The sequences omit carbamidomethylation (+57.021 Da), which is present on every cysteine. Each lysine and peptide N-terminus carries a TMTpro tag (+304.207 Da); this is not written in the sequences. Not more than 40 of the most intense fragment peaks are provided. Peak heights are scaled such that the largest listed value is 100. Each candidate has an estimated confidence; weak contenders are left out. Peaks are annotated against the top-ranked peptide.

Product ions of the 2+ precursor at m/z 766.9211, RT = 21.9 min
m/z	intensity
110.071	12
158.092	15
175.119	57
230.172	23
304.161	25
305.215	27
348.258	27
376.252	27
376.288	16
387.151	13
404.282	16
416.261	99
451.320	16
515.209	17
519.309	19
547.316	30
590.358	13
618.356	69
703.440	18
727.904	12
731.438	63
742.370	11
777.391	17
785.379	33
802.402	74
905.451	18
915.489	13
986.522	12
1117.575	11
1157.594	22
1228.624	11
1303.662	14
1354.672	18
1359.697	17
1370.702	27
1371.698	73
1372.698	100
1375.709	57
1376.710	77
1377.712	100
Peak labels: 175.119 -> y(1) | 416.261 -> y(3) | 802.402 -> y(7) | 915.489 -> y(8) | 986.522 -> y(9) | 1157.594 -> y(11) | 376.252 -> b(1) | 547.316 -> b(3) | 618.356 -> b(4) | 731.438 -> b(5) | 1117.575 -> b(9) | 158.092 -> y(1)-NH3 | 785.379 -> y(7)-NH3 | 1228.624 -> b(10)-NH3 | 348.258 -> a(1) | 590.358 -> a(4) | 703.440 -> a(5) | 387.151 -> internal-PSSD | 515.209 -> internal-PSSDQ | 305.215 -> intact tag
Peptide matches: {"AGNAIPSSDQIR": "confident, 99%"}
Mods: only the fixed ones; Elemental formula: C58[13C]7H110N18[15N]2O22; Calculated mass: 1531.8279 Da; Bond coverage: 6 of 11; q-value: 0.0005; Protein: Protein ERGIC-53 (LMAN1, P49257); Protein's organism: Homo sapiens; Peptide ends: one end was not made by the enzyme; Order not fixed by the main ion series: G2-N3, P6-D9, Q10-I11

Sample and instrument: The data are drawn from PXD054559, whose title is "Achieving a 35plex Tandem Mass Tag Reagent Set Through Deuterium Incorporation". The sample derives from Homo sapiens. Experimental condition: material: cells. Enzyme: trypsin. Note that fragmentation was by HCD.